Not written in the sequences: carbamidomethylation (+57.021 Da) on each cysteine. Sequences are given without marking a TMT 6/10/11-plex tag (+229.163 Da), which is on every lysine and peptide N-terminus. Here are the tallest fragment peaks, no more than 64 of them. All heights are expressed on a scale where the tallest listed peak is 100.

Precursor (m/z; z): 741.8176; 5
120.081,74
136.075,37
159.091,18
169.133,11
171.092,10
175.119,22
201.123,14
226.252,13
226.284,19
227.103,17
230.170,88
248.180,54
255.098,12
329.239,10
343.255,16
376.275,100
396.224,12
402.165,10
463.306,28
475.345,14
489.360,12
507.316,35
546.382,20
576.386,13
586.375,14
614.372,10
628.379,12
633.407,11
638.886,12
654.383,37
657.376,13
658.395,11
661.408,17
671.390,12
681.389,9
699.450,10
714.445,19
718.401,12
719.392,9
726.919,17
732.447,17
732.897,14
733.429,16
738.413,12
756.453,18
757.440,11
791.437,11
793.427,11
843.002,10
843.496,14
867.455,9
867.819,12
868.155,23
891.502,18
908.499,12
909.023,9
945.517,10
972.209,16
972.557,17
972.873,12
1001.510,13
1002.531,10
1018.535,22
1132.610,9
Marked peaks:
376.275: y(1) +K
507.316: y(2) +M
654.383: y(3) +F
791.437: y(4) +H
396.224: y(4)++
945.517: y(12)++
329.239: b(1) +V
586.375: b(4) +GTV
699.450: b(5) +I
714.445: b(10)++
843.002: b(12)++ +EQ
867.819: b(18)+++
891.502: b(19)+++ +A
972.209: b(21)+++ +IE
1002.531: y(13)-NH3++
738.413: parent-NH3^5
671.390: internal-PSKE
120.081: immonium F
230.170: whole tag
843.496: b(12)++ 13C
868.155: b(18)+++ 13C
Call: VGTVIGSNKLEQMPSKEDAIEHFMK
Confidence in the match: almost certain
Mods: only the fixed ones; Monoisotopic mass: 3704.0453 Da; Explained intensity: 45%; Cleavages seen: 12 of 24; Protein match: Poly [ADP-ribose] polymerase 1 (PARP1, P09874); Position in protein: 592-616; Protein's organism: Homo sapiens; Measured neutral mass: 3704.052 Da; Residues whose order the peaks leave open: G2-V4, G6-L10, E11-Q12, P14-D18, I20-E21

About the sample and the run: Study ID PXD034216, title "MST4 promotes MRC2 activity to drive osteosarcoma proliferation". The sample under study is from Homo sapiens. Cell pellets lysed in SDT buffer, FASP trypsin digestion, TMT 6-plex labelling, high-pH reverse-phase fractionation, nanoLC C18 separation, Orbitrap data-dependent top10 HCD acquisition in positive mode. Proteolysis was carried out with trypsin. The measurements used Orbitrap Fusion as the mass spectrometer and HCD for fragmentation.